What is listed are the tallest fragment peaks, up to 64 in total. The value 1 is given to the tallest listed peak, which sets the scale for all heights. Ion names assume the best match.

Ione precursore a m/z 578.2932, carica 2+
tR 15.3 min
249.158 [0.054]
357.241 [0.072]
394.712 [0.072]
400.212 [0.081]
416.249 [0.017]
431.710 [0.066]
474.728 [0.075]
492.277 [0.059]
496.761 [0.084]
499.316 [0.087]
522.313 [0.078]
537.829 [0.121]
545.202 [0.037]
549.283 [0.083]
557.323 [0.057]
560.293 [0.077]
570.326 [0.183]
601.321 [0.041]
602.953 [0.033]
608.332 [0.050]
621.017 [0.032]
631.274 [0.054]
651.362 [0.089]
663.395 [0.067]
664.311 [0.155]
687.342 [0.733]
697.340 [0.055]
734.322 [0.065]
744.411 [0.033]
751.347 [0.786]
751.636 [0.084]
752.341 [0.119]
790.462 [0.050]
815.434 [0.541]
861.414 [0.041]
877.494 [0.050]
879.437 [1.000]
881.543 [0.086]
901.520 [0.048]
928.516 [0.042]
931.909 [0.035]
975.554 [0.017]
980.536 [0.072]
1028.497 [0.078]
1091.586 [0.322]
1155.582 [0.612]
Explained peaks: 549.283: y4, 664.311: y5 +D, 751.347: y6 +S, 879.437: y7 +K, 496.761: y8^2 +L, 492.277: b4, 687.342: y6-CH4SO, 734.322: y6-NH3, 815.434: y7-CH4SO, 861.414: y7-H2O, 431.710: y7-NH3^2, 249.158: a2, 1155.582: parent
ID: YLKSDNM[+15.9949]IR
Chance of being right: 99%
PTMs: oxidation on M7 | Theoretical neutral mass: 1154.5754 Da | Error: -3.1 ppm | Share of listed intensity explained: 64% | Bonds covered: 5 of 8 | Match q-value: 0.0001 | Protein match: Protein-glutamine gamma-glutamyltransferase E (TGM3, Q08188) | Protein positions: 563-571 | Taxon: Homo sapiens

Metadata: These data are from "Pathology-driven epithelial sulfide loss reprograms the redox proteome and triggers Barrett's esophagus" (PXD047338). The sample was prepared from Homo sapiens. Recorded for this sample: material: esophageal biopsy. For digestion, trypsin was used. These spectra were measured on timsTOF Pro 2.